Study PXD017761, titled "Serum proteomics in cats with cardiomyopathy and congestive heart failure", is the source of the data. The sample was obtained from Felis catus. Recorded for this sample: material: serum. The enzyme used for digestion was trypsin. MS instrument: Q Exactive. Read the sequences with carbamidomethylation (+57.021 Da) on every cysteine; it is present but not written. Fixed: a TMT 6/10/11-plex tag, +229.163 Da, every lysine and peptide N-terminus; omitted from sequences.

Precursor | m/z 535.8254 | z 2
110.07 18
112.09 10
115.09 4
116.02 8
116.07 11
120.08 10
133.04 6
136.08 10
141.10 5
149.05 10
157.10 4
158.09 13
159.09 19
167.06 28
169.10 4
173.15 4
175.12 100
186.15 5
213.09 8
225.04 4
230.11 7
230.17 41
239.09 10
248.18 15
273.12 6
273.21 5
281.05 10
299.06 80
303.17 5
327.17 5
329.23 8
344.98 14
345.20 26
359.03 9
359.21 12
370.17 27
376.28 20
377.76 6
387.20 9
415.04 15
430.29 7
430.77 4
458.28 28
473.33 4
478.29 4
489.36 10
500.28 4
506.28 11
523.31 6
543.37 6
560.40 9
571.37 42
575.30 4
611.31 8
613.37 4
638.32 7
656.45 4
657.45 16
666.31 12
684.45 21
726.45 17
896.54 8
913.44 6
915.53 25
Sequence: LDLLPDR
Estimated confidence: likely
Could also be: DLLLPDR - unlikely
Labelled peaks, taking the likeliest candidate:
110.07 18 unassigned
112.09 10 imm R-NH3
115.09 4 unassigned
116.02 8 unassigned
116.07 11 unassigned
120.08 10 unassigned
133.04 6 unassigned
136.08 10 unassigned
141.10 5 unassigned
149.05 10 unassigned
157.10 4 unassigned
158.09 13 y1-NH3
159.09 19 unassigned
167.06 28 unassigned
169.10 4 unassigned
173.15 4 unassigned
175.12 100 y1
186.15 5 unassigned
213.09 8 unassigned
225.04 4 unassigned
230.11 7 unassigned
230.17 41 tag ion
239.09 10 unassigned
248.18 15 unassigned
273.12 6 y2-NH3
273.21 5 unassigned
281.05 10 unassigned
299.06 80 unassigned
303.17 5 unassigned
327.17 5 unassigned
329.23 8 unassigned
344.98 14 unassigned
345.20 26 unassigned
359.03 9 unassigned
359.21 12 unassigned
370.17 27 y3-NH3
376.28 20 unassigned
377.76 6 unassigned
387.20 9 y3
415.04 15 unassigned
430.29 7 a2
430.77 4 unassigned
458.28 28 b2
473.33 4 unassigned
478.29 4 unassigned
489.36 10 unassigned
500.28 4 y4
506.28 11 unassigned
523.31 6 unassigned
543.37 6 a3
560.40 9 unassigned
571.37 42 b3
575.30 4 unassigned
611.31 8 unassigned
613.37 4 y5
638.32 7 unassigned
656.45 4 a4
657.45 16 unassigned
666.31 12 unassigned
684.45 21 b4
726.45 17 unassigned
896.54 8 b6
913.44 6 unassigned
915.53 25 unassigned